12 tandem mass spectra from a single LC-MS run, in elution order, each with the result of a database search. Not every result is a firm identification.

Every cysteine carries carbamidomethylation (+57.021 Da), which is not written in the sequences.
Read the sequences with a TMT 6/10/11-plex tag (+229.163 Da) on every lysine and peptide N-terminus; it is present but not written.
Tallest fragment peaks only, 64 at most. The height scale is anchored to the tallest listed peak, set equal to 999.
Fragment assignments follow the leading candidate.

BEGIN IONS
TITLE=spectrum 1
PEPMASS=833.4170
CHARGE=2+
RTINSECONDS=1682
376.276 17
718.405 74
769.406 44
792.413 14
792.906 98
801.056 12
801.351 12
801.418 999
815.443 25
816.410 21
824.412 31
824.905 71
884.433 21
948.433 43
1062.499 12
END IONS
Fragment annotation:
376.276 y1+
718.405 y4+
769.406 b5-CH4SO+
801.418 precursor-CH4SO++
816.410 y5-NH3+
824.412 precursor-H2O++
824.905 precursor-NH3++
884.433 b6-CH4SO+
948.433 b6+
1062.499 y7+
Proposed sequence: NM[+15.9949]LNDDNNNK
Estimated confidence: fairly high, 90%
Chemical formula: C61[13C]8H114N18[15N]2O25S
Monoisotopic mass: 1664.8194 Da
Precursor error: +0.0 ppm
Protein match: Kelch domain-containing protein, putative (PF3D7_1468100, Q8IKF6)
Location: 1651-1660
Order not fixed by the main ion series: N1-L3, N4-D6

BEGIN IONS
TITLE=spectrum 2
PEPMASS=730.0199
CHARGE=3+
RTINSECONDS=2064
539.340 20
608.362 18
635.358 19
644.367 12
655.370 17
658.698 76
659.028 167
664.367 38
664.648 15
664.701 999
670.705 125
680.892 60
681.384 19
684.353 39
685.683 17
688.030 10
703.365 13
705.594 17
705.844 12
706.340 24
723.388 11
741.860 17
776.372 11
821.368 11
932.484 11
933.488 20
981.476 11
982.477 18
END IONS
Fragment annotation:
539.340 y2+
608.362 y3-H3PO4+
635.358 b7-H3PO4++
684.353 b7++
706.340 y3+
723.388 y4-H3PO4+
741.860 b8++
776.372 b9-H3PO4++
821.368 y4+
Proposed sequence: NNKNS[+79.9663]RDDS[+79.9663]YK
Estimated confidence: fairly high, 90%
Chemical formula: C77[13C]12H147N22[15N]3O34P2
Monoisotopic mass: 2187.0331 Da
Precursor error: +2.2 ppm
Protein match: Nucleoside transporter 2 (PF3D7_0824400, Q8IB78)
Location: 272-282
Order not fixed by the main ion series: N1-D7, Y10-K11

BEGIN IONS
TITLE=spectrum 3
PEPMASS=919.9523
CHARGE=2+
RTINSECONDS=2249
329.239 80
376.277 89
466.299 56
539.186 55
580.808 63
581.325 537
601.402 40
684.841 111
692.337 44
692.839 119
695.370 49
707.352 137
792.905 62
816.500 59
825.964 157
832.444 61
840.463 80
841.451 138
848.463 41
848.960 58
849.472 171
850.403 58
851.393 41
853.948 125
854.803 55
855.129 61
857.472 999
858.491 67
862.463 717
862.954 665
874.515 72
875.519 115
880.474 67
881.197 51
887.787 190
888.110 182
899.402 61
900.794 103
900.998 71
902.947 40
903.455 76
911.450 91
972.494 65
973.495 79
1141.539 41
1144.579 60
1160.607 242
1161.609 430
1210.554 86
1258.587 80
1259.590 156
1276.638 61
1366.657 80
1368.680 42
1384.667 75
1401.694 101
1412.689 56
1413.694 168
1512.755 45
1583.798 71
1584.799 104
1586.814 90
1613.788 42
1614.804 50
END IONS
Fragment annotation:
329.239 b1+
376.277 y1+
466.299 b2+
580.808 y8-H3PO4++
581.325 b3+
601.402 y3-H3PO4+
695.370 b4+
874.515 y5-H3PO4+
911.450 precursor-NH3++
972.494 y5+
973.495 y5+ isotope
1160.607 y8-H3PO4+
1258.587 y8+
1412.689 y10-H3PO4+
Proposed sequence: VHDNGDCLS[+79.9663]RK
Estimated confidence: high, 99%
Chemical formula: C67[13C]8H126N21[15N]2O26PS
Monoisotopic mass: 1837.8912 Da
Precursor error: -0.6 ppm
Order not fixed by the main ion series: G5-D6, C7-R10

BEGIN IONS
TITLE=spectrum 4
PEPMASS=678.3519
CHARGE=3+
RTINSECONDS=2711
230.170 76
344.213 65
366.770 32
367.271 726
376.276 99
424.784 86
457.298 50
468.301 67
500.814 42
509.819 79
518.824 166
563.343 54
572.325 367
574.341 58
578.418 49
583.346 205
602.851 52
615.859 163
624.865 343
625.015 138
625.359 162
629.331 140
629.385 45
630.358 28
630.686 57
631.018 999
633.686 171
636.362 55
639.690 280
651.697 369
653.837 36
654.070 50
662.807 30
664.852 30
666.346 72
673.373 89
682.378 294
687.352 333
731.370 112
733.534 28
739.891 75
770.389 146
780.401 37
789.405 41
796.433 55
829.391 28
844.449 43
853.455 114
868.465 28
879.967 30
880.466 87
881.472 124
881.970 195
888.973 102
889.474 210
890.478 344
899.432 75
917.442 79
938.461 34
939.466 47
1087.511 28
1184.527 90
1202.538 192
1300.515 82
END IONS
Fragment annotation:
230.170 tag ion
344.213 b1+
367.271 y2++
376.276 y1+
424.784 y3++
457.298 b2+
468.301 y4++
509.819 y5-H3PO4++
572.325 b3+
574.341 y6-H3PO4++
624.865 y7-H3PO4++
664.852 y7-H2O++
682.378 y8-H3PO4++
687.352 b4+
731.370 y8++
733.534 y2+
739.891 y9-H3PO4++
770.389 b5-H2O+
780.401 b10-H3PO4++
796.433 y10-H3PO4++
829.391 b10++
899.432 b6-H2O+
917.442 b6+
1087.511 b8-H3PO4+
1202.538 b9-H3PO4+
1300.515 b9+
Proposed sequence: NIDDTET[+79.9663]SDKK
Estimated confidence: low, 50%
Close rivals: NIDDT[+79.9663]ETSDKK, very low, 30%; NIDDTETS[+79.9663]DKK, very low, 15%
Positional isomers that this scan does not fully resolve.
Protein match: Uncharacterized protein (PF3D7_1345400, A0A5K1K9F6)
Location: 644-654

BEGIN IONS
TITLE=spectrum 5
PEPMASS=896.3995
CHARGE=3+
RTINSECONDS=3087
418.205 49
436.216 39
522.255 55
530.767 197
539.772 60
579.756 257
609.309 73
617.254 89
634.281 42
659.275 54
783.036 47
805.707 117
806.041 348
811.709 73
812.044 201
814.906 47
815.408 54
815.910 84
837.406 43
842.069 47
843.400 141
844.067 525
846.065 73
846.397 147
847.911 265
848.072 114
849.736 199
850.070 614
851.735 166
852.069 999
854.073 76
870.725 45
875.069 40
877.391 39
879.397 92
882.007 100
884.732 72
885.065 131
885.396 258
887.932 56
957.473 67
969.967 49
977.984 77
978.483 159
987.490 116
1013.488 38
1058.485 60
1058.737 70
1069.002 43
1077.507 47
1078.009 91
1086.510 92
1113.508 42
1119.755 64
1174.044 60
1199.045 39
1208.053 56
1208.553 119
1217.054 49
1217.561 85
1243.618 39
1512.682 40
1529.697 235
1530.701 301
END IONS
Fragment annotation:
418.205 y4-H3PO4+
530.767 y9-H3PO4++
579.756 y9++
609.309 b3+
634.281 y6-H3PO4+
843.400 b12++
969.967 b14-NH3++
978.483 b14++
1013.488 b15-NH3++
1077.507 b16-H2O++
1078.009 b16-NH3++
1086.510 b16++
1113.508 b7+
1208.053 b19-H3PO4++
1208.553 b19-H3PO4++ isotope
1512.682 b11-NH3+
1529.697 b11+
1530.701 b11+ isotope
Proposed sequence: SYENEFNLSTDRRNSESSS[+79.9663]R
Estimated confidence: very low, 30%
Close rivals: SYENEFNLSTDRRNSESS[+79.9663]SR, very low, 20%; SYENEFNLSTDRRNSES[+79.9663]SSR, very low, 20%; SYENEFNLSTDRRNS[+79.9663]ESSSR, very low, 15%
Positional isomers that this scan does not fully resolve.
Protein match: Uncharacterized protein (PF3D7_0301600, C0H468)
Location: 606-625

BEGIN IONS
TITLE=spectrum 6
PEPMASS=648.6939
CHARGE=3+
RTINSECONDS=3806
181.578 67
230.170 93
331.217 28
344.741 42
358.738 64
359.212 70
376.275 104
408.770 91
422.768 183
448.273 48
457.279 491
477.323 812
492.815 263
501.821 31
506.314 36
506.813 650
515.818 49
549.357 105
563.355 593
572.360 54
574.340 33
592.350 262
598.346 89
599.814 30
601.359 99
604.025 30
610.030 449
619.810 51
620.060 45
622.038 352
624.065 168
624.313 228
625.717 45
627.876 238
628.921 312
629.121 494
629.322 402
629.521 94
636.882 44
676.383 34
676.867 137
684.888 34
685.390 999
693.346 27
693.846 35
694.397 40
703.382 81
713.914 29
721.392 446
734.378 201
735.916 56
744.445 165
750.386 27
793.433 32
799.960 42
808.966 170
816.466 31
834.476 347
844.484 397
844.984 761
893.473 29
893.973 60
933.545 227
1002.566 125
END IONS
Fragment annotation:
230.170 tag ion
331.217 a1+
358.738 b2++
359.212 b1+
376.275 y1+
422.768 b3++
457.279 b4-H3PO4++
477.323 y2+
506.813 b5-H3PO4++
563.355 b6-H3PO4++
574.340 y3-H2O+
592.350 y3+
627.876 b7-H3PO4++
676.867 b7++
685.390 b8-H3PO4++
703.382 y4-H2O+
721.392 y4+
734.378 b8++
735.916 b9-H3PO4++
744.445 y9-H3PO4++
793.433 y9++
816.466 y5-H2O+
834.476 y5+
933.545 y6+
1002.566 y7-H3PO4+
Proposed sequence: EKQS[+79.9663]VIEDTK
Estimated confidence: high, 99%
Chemical formula: C73[13C]12H146N16[15N]3O29P
Monoisotopic mass: 1943.0585 Da
Precursor error: +0.7 ppm
Protein match: Zinc finger protein, putative (PF3D7_1440400, Q8IL66)
Location: 975-984
Order not fixed by the main ion series: none

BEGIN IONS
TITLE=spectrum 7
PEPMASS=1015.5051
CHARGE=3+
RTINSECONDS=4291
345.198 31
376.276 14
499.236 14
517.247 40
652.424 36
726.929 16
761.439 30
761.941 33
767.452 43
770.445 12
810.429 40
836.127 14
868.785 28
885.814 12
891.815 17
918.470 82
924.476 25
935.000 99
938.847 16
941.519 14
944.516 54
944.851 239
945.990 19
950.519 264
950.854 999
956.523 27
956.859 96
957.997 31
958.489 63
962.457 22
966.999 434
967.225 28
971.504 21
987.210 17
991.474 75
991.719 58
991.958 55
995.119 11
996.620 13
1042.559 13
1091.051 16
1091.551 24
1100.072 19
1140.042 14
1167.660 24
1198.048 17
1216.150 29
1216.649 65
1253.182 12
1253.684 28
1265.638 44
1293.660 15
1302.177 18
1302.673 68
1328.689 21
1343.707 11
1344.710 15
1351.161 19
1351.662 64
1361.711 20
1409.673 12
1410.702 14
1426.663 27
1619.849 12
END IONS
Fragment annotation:
376.276 y1+
499.236 b3-NH3+
652.424 y3+
726.929 y8++
761.439 y9-H3PO4++
761.941 y9-H3PO4++ isotope
767.452 y4+
810.429 y9++
1216.150 y15-H3PO4++
1216.649 y15-H3PO4++ isotope
1302.177 y17-H3PO4++
1351.161 y17++
1619.849 y9+
Proposed sequence: NGDS[+79.9663]VKNGDS[+79.9663]VKNDDIYK
Estimated confidence: fairly high, 90%
Chemical formula: C113[13C]16H212N28[15N]4O47P2
Monoisotopic mass: 3043.5076 Da
Precursor error: -4.6 ppm
Protein match: Probable cytosolic iron-sulfur protein assembly protein CIAO1 homolog (PF3D7_1209400, Q8I5V5)
Location: 228-245
Order not fixed by the main ion series: G2-D9, V11-D14, I16-Y17

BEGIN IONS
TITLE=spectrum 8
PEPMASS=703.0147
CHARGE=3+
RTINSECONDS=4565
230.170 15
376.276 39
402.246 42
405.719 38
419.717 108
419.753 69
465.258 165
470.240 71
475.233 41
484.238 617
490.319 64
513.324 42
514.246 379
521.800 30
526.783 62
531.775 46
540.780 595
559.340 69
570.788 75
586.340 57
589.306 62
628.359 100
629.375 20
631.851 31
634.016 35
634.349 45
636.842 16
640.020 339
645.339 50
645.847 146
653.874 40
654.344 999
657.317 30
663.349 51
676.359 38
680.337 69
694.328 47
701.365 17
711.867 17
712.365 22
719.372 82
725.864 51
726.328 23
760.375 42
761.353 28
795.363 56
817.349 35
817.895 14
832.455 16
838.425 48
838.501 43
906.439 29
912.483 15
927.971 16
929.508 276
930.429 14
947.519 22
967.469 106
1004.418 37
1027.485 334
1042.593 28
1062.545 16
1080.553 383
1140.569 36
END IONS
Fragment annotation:
230.170 tag ion
376.276 y1+
419.717 b6++
465.258 y6-H3PO4++
475.233 b7-H2O++
484.238 b7++
490.319 y2+
514.246 y6++
521.800 y7-H3PO4++
531.775 b8-H2O++
540.780 b8++
559.340 y3-H3PO4+
570.788 y7++
586.340 b4+
589.306 b9++
636.842 b10-H2O++
645.847 b10++
657.317 y3+
701.365 b5+
712.365 y10-H3PO4++
719.372 y4-H3PO4+
725.864 b11++
760.375 b12-H3PO4++
761.353 y10++
817.349 y4+
832.455 y5-H3PO4+
838.425 b6+
929.508 y6-H3PO4+
930.429 y5+
967.469 b7+
1027.485 y6+
1042.593 y7-H3PO4+
1062.545 b8-H2O+
1080.553 b8+
1140.569 y7+
Proposed sequence: GLGEDHELPLCS[+79.9663]NK
Estimated confidence: high, 99%
Chemical formula: C81[13C]8H146N21[15N]2O31PS
Monoisotopic mass: 2106.0223 Da
Precursor error: +0.0 ppm
Protein match: GYF domain-containing protein (PF3D7_0604500, C6KSP3)
Location: 130-143
Order not fixed by the main ion series: G1-E4

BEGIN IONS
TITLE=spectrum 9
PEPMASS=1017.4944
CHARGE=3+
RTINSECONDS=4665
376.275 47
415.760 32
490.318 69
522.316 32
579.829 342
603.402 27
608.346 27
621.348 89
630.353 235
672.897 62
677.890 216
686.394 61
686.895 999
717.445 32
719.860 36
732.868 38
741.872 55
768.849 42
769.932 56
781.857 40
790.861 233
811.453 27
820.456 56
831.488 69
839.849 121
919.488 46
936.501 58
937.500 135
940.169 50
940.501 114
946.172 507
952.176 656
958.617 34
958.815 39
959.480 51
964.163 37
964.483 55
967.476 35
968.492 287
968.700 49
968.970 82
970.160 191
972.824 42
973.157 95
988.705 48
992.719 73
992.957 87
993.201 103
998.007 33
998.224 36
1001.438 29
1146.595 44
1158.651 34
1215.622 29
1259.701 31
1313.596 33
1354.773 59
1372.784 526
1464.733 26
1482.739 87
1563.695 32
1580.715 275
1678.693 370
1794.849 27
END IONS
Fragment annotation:
376.275 y1+
415.760 b3++
490.318 y2+
522.316 b5++
579.829 b6++
603.402 y3+
621.348 b7-H2O++
630.353 b7++
677.890 b8-H2O++
686.895 b8++
717.445 y4+
769.932 b10-H3PO4++
790.861 y12-H3PO4++
820.456 b11-H3PO4++
831.488 y5+
839.849 y12++
1146.595 y8+
1158.651 b6+
1215.622 y9-H3PO4+
1259.701 b7+
1313.596 y9+
1354.773 b8-H2O+
1372.784 b8+
1580.715 y12-H3PO4+
1678.693 y12+
1794.849 y14-H3PO4+
Proposed sequence: KNEVNDTIPS[+79.9663]TS[+79.9663]EGENNINK
Estimated confidence: fairly high, 85%
Close rivals: KNEVNDTIPST[+79.9663]S[+79.9663]EGENNINK, very low, 15%
Positional isomers that this scan does not fully resolve.
Chemical formula: C113[13C]12H209N30[15N]3O50P2
Monoisotopic mass: 3049.4615 Da
Precursor error: -0.0 ppm
Protein match: Nucleic acid binding protein, putative (PF3D7_1107100, Q8IIT2)
Location: 161-180
Order not fixed by the main ion series: K1-E3, V4-N5, P9-T11, E13-E15

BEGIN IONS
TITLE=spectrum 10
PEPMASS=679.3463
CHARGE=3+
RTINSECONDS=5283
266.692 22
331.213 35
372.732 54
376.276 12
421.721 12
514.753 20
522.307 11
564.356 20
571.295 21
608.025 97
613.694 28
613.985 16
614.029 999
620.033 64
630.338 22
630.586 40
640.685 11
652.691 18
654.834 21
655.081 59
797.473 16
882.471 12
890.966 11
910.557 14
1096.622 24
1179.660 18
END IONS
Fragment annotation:
266.692 y2++
331.213 y3++
372.732 y4-H3PO4++
421.721 y4++
514.753 y6++
522.307 y7-H3PO4++
571.295 y7++
797.473 b6-H3PO4+
882.471 b12-H3PO4++
910.557 b7-H3PO4+
1096.622 b9-H3PO4+
Proposed sequence: NITIGS[+79.9663]LADT[+79.9663]EKR
Estimated confidence: low, 60%
Close rivals: NIT[+79.9663]IGSLADT[+79.9663]EKR, very low, 30%
Positional isomers that this scan does not fully resolve.
Protein match: Uncharacterized protein (PF3D7_1227700, Q8I5E1)
Location: 676-688

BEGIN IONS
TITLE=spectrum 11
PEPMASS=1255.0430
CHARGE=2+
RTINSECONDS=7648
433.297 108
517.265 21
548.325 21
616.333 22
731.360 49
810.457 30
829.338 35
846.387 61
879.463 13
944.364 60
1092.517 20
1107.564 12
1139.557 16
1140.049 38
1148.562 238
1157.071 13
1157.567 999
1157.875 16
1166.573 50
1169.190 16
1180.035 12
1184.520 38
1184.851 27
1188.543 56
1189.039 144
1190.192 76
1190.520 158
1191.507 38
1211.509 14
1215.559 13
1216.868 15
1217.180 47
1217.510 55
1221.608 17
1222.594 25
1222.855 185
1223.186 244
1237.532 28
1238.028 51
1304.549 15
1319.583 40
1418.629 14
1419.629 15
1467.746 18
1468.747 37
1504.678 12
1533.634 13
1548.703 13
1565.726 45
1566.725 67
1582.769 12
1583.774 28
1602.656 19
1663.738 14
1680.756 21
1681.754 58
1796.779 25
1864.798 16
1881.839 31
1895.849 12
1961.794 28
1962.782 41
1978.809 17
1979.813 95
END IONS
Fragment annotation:
433.297 y2+
517.265 b3-H3PO4+
548.325 y3+
616.333 b4-H3PO4+
731.360 b5-H3PO4+
810.457 y5+
829.338 b5+
846.387 b6-H3PO4+
944.364 b6+
1092.517 b8-H3PO4+
1107.564 y8-H3PO4+
1221.608 y9-H3PO4+
1304.549 b9+
1319.583 y9+
1467.746 y11-H3PO4+
1548.703 y11-NH3+
1565.726 y11+
1566.725 y11+ isotope
1582.769 y12-H3PO4+
1663.738 y12-NH3+
1680.756 y12+
1978.809 b15-H3PO4+
Proposed sequence: SMS[+79.9663]VDDFVNNNS[+79.9663]YVDGK
Estimated confidence: low, 55%
Close rivals: S[+79.9663]MSVDDFVNNNS[+79.9663]YVDGK, low, 45%
Positional isomers that this scan does not fully resolve.
Protein match: Inner membrane complex protein 1f, putative (PF3D7_1351700, A0A5K1K988)
Location: 886-902

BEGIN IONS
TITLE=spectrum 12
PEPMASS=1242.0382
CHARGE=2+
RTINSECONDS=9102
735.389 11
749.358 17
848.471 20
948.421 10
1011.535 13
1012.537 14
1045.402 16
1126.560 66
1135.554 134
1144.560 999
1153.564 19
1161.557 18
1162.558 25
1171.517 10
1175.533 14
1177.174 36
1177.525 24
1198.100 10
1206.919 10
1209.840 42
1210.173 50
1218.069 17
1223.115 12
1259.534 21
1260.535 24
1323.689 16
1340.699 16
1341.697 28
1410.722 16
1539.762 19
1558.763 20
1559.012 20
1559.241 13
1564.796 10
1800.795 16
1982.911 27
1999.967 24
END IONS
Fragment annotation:
735.389 b4+
749.358 y6-H3PO4+
848.471 b5+
1011.535 b6+
1012.537 b6+ isotope
1045.402 y8-H3PO4+
1126.560 b7+
1259.534 y10-H3PO4+
1260.535 y10-H3PO4+ isotope
1340.699 b9+
Proposed sequence: DIYNIYDTLS[+79.9663]EYS[+79.9663]IDNR
Estimated confidence: fairly high, 90%
Chemical formula: C100[13C]4H158N23[15N]O42P2
Monoisotopic mass: 2482.0545 Da
Precursor error: +2.9 ppm
Protein match: Uncharacterized protein (PF3D7_1122500, Q8IIE1)
Location: 1566-1582
Order not fixed by the main ion series: D1-N4, T8-L9, S10-R17

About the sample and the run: Derived from Plasmodium falciparum 3D7. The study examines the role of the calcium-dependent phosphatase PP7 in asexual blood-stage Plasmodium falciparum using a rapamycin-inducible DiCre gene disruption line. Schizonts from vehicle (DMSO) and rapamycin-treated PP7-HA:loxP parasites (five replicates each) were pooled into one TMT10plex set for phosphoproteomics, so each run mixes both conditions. Recorded for this sample: strain: 3D7 DiCre PP7-HA:loxP; material: schizonts (saponin-lysed parasite pellet); medium: RPMI 1640 with Albumax II in human erythrocytes; extract: SMOAC phosphopeptide enrichment, basic reversed-phase fractionation; tmt channels: vehicle (DMSO) vs rapamycin-induced PP7 disruption, 5 each; fraction: fraction 4. Enzymatic digestion was performed using trypsin. Acquired on Orbitrap Eclipse with CID.